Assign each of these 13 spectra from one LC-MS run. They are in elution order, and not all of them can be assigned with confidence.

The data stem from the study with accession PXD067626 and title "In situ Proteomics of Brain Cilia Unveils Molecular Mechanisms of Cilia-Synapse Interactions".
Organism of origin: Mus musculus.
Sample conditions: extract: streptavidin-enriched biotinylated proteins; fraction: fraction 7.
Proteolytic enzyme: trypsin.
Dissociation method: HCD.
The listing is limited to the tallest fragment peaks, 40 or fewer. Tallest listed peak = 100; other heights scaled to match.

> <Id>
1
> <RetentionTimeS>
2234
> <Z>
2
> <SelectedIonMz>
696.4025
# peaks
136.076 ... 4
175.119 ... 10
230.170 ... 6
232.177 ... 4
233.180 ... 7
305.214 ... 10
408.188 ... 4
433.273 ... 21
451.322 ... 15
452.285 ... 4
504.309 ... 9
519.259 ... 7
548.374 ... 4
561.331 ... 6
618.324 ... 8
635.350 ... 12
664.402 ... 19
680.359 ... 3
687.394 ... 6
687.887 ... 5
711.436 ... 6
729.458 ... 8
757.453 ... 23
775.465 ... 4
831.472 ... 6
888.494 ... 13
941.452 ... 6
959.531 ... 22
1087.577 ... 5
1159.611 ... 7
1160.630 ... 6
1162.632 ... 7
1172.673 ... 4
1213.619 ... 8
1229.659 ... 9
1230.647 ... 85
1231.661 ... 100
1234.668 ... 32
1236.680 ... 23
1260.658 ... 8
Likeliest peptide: [+304.2071]-QAGPVPLSYR, 0.99
PTMs: a TMTpro tag on the N-terminus; Matched intensity: 30%; Backbone bonds with an ion: 5 of 9; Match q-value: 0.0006
Ions assigned:
y1 175.119
y5 635.350
y7 831.472
y8 888.494
y9 959.531
b1 433.273
b2 504.309
b3 561.331
b5 757.453
y3-NH3 408.188
y5-NH3 618.324
a5 729.458
p-H2O^2+ 687.394
p-NH3^2+ 687.887
imm. Y 136.076
whole tag 305.214

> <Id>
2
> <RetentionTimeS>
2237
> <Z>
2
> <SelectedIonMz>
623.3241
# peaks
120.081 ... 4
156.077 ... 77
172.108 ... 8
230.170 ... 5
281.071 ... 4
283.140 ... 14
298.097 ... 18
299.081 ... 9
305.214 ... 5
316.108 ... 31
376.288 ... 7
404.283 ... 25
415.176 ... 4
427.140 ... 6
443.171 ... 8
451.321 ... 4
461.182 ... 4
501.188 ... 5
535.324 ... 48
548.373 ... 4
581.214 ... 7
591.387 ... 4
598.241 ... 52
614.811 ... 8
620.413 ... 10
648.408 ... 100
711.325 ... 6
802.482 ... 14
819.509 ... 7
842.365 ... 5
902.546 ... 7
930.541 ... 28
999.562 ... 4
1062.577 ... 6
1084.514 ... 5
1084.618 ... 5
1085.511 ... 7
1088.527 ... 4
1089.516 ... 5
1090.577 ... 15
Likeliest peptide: [+304.2071]-VMLPGQC[+57.0215]H, 0.99
PTMs: a TMTpro tag on the N-terminus and carbamidomethylation on C7; Matched intensity: 86%; Backbone bonds with an ion: 7 of 7; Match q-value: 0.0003
Ions assigned:
y1 156.077
y2 316.108
y4 501.188
y5 598.241
y6 711.325
y7 842.365
b1 404.283
b2 535.324
b3 648.408
b5 802.482
b6 930.541
b7 1090.577
y2-H2O 298.097
y3-NH3 427.140
y5-NH3 581.214
a1 376.288
a3 620.413
a6 902.546
a7 1062.577
p-NH3^2+ 614.811
internal-PGQ 283.140
internal-PGQC[+57.0215] 443.171
whole tag 305.214

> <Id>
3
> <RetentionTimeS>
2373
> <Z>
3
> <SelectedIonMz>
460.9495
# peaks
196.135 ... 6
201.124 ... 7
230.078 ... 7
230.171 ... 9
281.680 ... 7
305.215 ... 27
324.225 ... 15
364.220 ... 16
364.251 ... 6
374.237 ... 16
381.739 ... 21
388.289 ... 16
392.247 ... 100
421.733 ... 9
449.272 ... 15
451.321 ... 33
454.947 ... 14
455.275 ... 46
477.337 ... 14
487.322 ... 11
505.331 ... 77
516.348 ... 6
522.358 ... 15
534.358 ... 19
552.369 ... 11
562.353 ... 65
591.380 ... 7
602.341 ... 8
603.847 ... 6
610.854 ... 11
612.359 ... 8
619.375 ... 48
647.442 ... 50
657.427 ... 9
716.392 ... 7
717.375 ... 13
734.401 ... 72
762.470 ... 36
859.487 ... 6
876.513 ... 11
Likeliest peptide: [+304.2071]-SLNDIT[-18.0106]K[+304.2071], 0.90
PTMs: a TMTpro tag on the N-terminus, dehydration on T6 and a TMTpro tag on K7; Matched intensity: 73%; Backbone bonds with an ion: 6 of 6; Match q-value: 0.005
Ions assigned:
y1 451.321
y2 534.358
y3 647.442
y3^2+ 324.225
y4 762.470
y4^2+ 381.739
y5 876.513
b1 392.247
b2 505.331
b3 619.375
b4 734.401
y2-H2O 516.348
y5-NH3 859.487
b2-H2O 487.322
b4-H2O 716.392
b4-NH3 717.375
a1 364.251
a2 477.337
a3 591.380
p-H2O^3+ 454.947
p-NH3^3+ 455.275
internal-ND 230.078
whole tag 305.215

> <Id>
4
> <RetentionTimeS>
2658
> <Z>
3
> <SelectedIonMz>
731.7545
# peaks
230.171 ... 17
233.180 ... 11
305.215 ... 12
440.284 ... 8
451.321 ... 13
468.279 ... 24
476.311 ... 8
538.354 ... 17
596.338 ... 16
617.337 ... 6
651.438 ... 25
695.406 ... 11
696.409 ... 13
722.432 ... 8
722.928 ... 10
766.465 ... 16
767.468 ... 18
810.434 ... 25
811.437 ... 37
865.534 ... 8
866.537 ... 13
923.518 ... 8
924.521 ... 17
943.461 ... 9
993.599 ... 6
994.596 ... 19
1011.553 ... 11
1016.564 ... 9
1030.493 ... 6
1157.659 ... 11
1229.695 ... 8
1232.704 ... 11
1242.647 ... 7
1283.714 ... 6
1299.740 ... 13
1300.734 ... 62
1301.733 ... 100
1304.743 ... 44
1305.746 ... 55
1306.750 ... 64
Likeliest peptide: [+304.2071]-K[+304.2071]VDIVSPGGDNAGSLR, 0.80
Ions assigned:
y6 617.337
y10 943.461
y11 1030.493
y13 1242.647
b3^2+ 476.311
whole tag 305.215

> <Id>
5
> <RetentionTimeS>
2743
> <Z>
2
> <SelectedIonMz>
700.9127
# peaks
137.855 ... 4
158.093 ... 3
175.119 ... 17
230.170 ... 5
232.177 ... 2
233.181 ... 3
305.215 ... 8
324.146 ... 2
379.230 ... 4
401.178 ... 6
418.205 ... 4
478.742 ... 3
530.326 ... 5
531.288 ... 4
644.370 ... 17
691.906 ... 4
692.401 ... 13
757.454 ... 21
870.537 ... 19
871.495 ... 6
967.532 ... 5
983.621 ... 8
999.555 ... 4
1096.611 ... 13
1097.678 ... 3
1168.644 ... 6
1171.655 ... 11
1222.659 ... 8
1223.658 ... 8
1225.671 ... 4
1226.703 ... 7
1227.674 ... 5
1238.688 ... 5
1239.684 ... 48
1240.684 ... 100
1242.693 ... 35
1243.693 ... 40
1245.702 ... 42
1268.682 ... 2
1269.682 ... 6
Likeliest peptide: [+304.2071]-PQNLLINER, 0.99
PTMs: a TMTpro tag on the N-terminus; Matched intensity: 29%; Backbone bonds with an ion: 7 of 8; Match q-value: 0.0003
Ions assigned:
y1 175.119
y3 418.205
y4 531.288
y6^2+ 379.230
y7 871.495
y8 999.555
b2 530.326
b3 644.370
b4 757.454
b5 870.537
b6 983.621
b8 1226.703
y1-NH3 158.093
y3-NH3 401.178
p-H2O^2+ 691.906
p-NH3^2+ 692.401
whole tag 305.215

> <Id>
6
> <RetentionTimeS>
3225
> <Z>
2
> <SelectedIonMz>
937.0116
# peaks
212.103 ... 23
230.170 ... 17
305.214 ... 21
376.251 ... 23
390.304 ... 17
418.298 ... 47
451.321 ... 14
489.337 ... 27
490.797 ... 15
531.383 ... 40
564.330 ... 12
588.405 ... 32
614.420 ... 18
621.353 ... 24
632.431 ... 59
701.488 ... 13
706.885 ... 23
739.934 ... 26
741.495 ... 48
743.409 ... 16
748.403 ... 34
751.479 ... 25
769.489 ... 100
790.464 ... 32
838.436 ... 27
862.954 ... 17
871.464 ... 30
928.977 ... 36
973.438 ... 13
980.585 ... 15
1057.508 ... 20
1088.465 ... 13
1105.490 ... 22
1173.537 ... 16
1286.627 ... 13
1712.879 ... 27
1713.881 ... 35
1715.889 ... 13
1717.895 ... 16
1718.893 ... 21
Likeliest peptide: [+304.2071]-ALVIDNGSGMC[+57.0215]K[+304.2071], 0.85
PTMs: a TMTpro tag on the N-terminus, carbamidomethylation on C11 and a TMTpro tag on K12; Matched intensity: 14%; Backbone bonds with an ion: 6 of 11; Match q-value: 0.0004
Ions assigned:
y1 451.321
y7 1057.508
b1 376.251
b2 489.337
b3 588.405
b4 701.488
whole tag 305.214

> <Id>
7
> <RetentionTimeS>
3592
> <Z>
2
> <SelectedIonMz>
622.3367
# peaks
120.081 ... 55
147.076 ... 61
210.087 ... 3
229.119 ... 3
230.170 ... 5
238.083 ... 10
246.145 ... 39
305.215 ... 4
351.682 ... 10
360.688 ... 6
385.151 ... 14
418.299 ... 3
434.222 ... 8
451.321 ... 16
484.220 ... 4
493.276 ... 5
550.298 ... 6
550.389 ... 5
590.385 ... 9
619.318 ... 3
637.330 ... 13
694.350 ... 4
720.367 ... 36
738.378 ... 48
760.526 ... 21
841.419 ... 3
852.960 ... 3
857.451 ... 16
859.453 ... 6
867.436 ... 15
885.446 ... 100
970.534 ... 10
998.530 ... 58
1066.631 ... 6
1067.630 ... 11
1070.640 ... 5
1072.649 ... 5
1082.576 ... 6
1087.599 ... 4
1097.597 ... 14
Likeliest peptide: [+304.2071]-GMGSTFIVQ, 0.99
PTMs: a TMTpro tag on the N-terminus; Matched intensity: 75%; Backbone bonds with an ion: 7 of 8; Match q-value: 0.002
Ions assigned:
y1 147.076
y2 246.145
b2 493.276
b3 550.298
b4 637.330
b5 738.378
b6 885.446
b7 998.530
b8 1097.597
y2-NH3 229.119
b4-H2O 619.318
b5-H2O 720.367
b6-H2O 867.436
a6 857.451
a7 970.534
imm. F 120.081
whole tag 305.215

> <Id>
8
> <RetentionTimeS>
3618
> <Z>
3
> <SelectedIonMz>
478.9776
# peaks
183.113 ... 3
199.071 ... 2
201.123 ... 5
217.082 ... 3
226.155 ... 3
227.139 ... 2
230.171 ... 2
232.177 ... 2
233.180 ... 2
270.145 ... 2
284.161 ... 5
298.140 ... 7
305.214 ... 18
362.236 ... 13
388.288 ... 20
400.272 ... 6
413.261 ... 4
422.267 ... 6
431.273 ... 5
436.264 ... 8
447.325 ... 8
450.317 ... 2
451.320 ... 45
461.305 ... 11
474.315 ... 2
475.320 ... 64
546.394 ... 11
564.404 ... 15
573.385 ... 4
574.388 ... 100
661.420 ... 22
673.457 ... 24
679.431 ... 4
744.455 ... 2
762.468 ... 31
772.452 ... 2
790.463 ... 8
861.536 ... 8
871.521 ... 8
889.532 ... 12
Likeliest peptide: [+304.2071]-GLVVT[-18.0106]DIK[+304.2071], 0.60; [+304.2071]-GLVVTD[-18.0106]IK[+304.2071], 0.30
Ions assigned (top candidate):
y1 451.320
y2 564.404
y3 679.431
y4 762.468
y5 861.536
y5^2+ 431.273
b1 362.236
b2 475.320
b3 574.388
b4 673.457
b6 871.521
y3-H2O 661.420
y4-H2O 744.455
y5-H2O^2+ 422.267
a2 447.325
a3 546.394
internal-VT[-18.0106] 183.113
internal-T[-18.0106]D 199.071
internal-VT[-18.0106]D 298.140
whole tag 305.214

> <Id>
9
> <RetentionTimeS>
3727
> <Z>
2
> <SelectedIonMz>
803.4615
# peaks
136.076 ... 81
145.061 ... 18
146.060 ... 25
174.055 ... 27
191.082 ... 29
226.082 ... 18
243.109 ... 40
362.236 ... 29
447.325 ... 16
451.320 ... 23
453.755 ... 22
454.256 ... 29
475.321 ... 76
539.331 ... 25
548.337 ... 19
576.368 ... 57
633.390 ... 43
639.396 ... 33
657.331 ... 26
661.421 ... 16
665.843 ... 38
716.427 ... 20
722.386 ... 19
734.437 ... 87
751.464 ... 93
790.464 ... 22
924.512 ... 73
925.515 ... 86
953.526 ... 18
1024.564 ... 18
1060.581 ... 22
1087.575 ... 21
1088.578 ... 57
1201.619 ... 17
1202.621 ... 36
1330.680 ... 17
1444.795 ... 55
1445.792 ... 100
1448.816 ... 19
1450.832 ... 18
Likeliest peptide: [+304.2071]-SGVLEYAMK[+304.2071], 0.85
PTMs: a TMTpro tag on the N-terminus and a TMTpro tag on K9; Matched intensity: 13%; Backbone bonds with an ion: 6 of 8; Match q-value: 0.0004
Ions assigned:
y1 451.320
b3 548.337
b4 661.421
b5 790.464
b6 953.526
b7 1024.564
imm. Y 136.076

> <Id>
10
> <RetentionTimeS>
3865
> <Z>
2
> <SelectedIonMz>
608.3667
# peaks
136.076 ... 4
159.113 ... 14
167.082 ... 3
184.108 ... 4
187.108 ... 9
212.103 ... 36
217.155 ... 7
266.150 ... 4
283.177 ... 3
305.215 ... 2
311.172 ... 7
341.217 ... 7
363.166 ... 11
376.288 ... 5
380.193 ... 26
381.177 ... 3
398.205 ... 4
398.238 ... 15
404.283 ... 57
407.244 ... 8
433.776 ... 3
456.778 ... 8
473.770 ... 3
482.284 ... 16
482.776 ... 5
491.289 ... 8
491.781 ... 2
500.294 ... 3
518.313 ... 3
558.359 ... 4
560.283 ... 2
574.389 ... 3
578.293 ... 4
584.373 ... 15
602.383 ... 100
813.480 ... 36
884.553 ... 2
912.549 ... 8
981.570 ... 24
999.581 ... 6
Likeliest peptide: [+304.2071]-VPTPNVSVV, 0.99
PTMs: a TMTpro tag on the N-terminus; Matched intensity: 70%; Backbone bonds with an ion: 5 of 8; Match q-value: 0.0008
Ions assigned:
y2 217.155
b1 404.283
b3 602.383
b5 813.480
b6 912.549
b7 999.581
b3-H2O 584.373
b7-H2O 981.570
a1 376.288
a3 574.389
a6 884.553
internal-VS-CO 159.113
internal-PN-CO 184.108
internal-VS 187.108
internal-PN 212.103
internal-PNV 311.172
internal-PNVS 398.205
whole tag 305.215

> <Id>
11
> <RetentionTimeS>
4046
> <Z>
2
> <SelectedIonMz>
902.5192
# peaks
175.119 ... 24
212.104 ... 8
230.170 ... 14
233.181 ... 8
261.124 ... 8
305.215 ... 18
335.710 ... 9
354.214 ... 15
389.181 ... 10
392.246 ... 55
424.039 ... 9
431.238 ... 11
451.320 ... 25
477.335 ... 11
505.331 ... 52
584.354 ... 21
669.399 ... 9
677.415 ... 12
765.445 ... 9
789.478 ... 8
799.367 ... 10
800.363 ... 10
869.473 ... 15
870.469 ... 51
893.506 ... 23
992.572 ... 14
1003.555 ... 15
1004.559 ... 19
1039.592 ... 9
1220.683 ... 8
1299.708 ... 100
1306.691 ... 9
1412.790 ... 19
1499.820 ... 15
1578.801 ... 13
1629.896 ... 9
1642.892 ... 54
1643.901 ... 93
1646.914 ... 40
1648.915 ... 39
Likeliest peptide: [+304.2071]-SLPYQVVEVNPVR, 0.99
PTMs: a TMTpro tag on the N-terminus; Matched intensity: 45%; Backbone bonds with an ion: 7 of 12; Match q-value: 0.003
Ions assigned:
y1 175.119
y5 584.354
y9 1039.592
y11 1299.708
y12 1412.790
b1 392.246
b2 505.331
b4 765.445
b5 893.506
b6 992.572
b8 1220.683
y3-NH3 354.214
a2 477.335
internal-NP 212.104
internal-PY 261.124
internal-PYQ 389.181
whole tag 305.215

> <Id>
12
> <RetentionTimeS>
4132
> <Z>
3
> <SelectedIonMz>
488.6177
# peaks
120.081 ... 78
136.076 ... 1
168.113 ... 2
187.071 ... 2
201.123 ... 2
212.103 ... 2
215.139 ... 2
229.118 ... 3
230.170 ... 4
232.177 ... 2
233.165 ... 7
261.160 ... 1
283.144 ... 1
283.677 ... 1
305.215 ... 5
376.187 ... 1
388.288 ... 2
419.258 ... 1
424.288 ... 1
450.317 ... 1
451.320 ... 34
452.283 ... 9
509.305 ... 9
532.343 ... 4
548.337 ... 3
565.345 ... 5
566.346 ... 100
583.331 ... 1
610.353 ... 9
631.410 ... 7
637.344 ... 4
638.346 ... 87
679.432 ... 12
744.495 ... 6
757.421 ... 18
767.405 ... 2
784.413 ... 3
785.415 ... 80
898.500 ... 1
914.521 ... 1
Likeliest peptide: [+304.2071]-FGEFIDK[+304.2071], 0.99
PTMs: a TMTpro tag on the N-terminus and a TMTpro tag on K7; Matched intensity: 90%; Backbone bonds with an ion: 6 of 6; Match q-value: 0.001
Ions assigned:
y1 451.320
y2 566.346
y2^2+ 283.677
y3 679.432
b1 452.283
b2 509.305
b3 638.346
b4 785.415
b5 898.500
y2-H2O 548.337
b4-H2O 767.405
a1 424.288
a3 610.353
a4 757.421
internal-GE 187.071
internal-ID-CO 201.123
internal-ID 229.118
internal-FI-CO 233.165
internal-FI 261.160
internal-FID 376.187
imm. F 120.081
whole tag 305.215

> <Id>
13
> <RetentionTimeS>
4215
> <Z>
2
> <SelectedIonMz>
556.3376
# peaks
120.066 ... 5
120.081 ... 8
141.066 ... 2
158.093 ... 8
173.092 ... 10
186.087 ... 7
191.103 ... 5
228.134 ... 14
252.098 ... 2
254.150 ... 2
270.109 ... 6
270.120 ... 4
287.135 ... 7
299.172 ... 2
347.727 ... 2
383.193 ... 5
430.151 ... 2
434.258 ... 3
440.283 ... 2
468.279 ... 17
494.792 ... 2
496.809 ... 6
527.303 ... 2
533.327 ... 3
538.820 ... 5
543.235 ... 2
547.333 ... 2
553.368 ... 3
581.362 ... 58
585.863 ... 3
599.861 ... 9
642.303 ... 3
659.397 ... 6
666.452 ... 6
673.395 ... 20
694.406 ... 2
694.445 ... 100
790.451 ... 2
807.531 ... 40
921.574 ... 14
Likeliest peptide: [+304.2071]-YLILNAT, 0.99
PTMs: a TMTpro tag on the N-terminus; Matched intensity: 75%; Backbone bonds with an ion: 6 of 6; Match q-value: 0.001
Ions assigned:
y1 120.066
y2 191.103
b1 468.279
b2 581.362
b3 694.445
b4 807.531
b5 921.574
y2-H2O 173.092
y3-H2O 287.135
a1 440.283
a2 553.368
a3 666.452
p-H2O^2+ 547.333
internal-NA-CO 158.093
internal-NA 186.087
internal-LN 228.134
internal-LNA 299.172